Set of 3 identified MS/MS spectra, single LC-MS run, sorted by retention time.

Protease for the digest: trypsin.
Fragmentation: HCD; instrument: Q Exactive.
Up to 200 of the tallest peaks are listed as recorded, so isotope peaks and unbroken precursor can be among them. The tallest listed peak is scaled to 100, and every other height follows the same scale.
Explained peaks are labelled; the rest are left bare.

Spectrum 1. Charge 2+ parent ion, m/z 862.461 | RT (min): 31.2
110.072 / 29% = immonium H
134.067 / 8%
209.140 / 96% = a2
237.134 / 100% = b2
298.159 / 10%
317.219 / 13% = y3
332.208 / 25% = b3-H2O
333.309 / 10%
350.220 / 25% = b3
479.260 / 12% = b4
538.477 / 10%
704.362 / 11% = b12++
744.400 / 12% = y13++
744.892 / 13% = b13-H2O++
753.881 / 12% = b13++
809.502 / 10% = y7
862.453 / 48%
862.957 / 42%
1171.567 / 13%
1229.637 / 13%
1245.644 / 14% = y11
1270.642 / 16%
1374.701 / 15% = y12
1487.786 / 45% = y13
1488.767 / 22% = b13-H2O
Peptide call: HVIESSFDKNHIVAK
Est. probability: 90%
Modifications: none

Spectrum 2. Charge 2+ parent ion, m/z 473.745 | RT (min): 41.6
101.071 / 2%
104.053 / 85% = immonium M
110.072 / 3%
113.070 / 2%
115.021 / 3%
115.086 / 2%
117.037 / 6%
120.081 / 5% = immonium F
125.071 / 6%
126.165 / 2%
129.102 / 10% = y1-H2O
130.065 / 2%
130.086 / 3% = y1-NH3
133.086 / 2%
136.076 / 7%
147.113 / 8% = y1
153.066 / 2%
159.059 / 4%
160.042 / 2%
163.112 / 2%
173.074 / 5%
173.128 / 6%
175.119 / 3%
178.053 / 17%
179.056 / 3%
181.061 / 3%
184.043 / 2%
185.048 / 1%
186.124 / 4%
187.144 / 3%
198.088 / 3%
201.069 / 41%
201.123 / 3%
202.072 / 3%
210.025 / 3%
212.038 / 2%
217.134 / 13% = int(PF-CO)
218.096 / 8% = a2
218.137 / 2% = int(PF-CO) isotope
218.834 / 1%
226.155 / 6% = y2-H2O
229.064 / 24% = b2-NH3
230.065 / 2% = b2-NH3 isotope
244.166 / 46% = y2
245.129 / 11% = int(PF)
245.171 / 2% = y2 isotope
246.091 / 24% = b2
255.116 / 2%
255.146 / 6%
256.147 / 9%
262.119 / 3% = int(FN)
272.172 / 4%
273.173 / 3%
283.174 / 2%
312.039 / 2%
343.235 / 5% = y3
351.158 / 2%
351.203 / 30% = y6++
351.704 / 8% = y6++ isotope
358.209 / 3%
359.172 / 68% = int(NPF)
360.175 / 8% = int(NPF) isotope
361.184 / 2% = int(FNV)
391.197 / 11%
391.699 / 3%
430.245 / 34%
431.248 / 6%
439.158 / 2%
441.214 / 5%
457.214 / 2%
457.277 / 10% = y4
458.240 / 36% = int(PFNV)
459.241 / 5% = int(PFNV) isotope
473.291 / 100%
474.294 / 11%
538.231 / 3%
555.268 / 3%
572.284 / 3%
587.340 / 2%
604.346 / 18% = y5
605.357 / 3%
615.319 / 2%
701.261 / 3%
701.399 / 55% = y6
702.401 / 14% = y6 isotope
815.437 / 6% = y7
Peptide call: MNPFNVPK
Est. probability: 99%
Modifications: none

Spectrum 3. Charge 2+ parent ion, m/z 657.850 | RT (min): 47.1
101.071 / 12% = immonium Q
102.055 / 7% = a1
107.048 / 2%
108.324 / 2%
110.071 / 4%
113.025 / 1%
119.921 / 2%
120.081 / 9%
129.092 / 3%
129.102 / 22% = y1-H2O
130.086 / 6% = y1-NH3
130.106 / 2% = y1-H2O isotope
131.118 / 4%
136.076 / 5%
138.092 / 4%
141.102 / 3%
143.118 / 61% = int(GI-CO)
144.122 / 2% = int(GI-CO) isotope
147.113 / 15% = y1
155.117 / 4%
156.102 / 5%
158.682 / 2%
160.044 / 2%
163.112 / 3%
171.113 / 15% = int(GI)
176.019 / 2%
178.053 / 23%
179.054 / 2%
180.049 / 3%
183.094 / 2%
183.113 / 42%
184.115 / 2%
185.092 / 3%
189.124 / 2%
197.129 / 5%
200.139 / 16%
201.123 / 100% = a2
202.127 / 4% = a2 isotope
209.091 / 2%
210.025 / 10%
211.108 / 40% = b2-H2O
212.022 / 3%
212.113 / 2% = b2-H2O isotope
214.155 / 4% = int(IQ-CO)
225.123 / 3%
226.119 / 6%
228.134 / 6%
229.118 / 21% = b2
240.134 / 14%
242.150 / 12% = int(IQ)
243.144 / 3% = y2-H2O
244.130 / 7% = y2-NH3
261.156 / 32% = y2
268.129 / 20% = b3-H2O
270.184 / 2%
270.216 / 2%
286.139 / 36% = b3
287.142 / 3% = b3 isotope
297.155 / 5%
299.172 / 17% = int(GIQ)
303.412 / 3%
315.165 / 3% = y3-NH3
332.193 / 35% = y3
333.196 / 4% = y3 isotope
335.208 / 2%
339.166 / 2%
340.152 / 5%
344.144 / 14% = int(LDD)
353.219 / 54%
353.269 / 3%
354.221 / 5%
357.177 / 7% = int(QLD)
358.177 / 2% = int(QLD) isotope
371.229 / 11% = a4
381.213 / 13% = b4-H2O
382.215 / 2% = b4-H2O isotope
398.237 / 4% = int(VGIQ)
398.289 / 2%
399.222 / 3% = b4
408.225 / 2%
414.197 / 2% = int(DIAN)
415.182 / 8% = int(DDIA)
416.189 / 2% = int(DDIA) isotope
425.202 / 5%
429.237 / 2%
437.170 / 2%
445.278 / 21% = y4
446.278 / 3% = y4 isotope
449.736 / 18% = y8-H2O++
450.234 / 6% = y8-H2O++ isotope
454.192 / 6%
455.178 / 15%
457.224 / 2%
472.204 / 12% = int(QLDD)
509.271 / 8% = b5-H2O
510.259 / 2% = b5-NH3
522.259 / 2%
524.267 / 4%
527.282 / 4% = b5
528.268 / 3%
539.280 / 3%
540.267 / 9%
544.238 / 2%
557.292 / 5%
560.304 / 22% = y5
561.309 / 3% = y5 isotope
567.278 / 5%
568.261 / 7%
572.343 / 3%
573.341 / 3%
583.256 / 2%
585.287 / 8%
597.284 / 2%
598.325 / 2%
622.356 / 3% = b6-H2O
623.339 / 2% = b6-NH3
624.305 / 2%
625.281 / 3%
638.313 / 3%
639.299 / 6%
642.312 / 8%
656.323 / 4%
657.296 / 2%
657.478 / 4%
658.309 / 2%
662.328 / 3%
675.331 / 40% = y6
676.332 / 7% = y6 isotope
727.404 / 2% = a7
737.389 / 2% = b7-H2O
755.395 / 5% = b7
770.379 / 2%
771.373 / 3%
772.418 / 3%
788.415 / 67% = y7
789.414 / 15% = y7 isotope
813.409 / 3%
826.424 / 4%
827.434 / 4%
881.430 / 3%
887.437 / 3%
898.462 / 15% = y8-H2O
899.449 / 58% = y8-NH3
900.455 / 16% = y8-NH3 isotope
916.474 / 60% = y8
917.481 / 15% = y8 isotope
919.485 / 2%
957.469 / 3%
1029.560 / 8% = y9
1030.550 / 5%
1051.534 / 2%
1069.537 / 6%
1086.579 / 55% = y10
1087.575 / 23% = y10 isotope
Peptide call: EVGIQLDDIANK
Est. probability: 99%
Modifications: none